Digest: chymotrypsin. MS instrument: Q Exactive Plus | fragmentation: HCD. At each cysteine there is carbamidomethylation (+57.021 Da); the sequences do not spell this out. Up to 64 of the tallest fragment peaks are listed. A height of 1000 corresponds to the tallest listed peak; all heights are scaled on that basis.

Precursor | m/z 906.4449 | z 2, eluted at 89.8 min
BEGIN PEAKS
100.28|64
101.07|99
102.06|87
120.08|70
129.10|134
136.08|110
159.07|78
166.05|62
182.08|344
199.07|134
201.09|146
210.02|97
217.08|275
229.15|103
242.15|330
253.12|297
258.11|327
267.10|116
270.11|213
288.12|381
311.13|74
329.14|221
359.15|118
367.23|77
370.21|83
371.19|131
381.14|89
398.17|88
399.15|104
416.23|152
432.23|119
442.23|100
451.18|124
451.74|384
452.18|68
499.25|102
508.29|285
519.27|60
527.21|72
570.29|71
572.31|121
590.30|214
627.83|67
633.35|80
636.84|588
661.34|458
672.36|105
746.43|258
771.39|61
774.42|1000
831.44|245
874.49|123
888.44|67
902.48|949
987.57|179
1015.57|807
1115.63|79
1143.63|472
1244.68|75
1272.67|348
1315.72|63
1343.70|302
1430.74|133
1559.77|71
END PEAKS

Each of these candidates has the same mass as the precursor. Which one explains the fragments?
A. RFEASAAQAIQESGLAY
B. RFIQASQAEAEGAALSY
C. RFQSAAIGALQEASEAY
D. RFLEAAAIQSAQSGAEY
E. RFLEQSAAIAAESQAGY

Option C, RFQSAAIGALQEASEAY.

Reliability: confident, 99%
Peak identities: immonium Q (101.07), immonium E (102.06), immonium F (120.08), immonium Y (136.08), int. SA (159.07), y1 (182.08), int. SE-H2O (199.07), int. EA (201.09), int. SE (217.08), int. LQ (242.15), y2 (253.12), int. QE (258.11), int. EAS-H2O (270.11), int. EAS (288.12), int. QEA-H2O (311.13), int. QEA (329.14), int. ASEA (359.15), int. GALQ (370.21), int. LQE (371.19), b8²⁺ (416.23), b3 (432.23), int. ALQE (442.23), y4-H2O (451.18), b9²⁺ (451.74), b10²⁺ (508.29), b4 (519.27), b11²⁺ (572.31), b5 (590.30), b12-H2O²⁺ (627.83), a6 (633.35), b12²⁺ (636.84), b6 (661.34), b13²⁺ (672.36), a7 (746.43), b15-H2O²⁺ (771.39), b7 (774.42), b8 (831.44), a9 (874.49), b9 (902.48), a10 (987.57), b10 (1015.57), a11 (1115.63), b11 (1143.63), a12 (1244.68), b12 (1272.67), b13 (1343.70), b14 (1430.74), b15 (1559.77)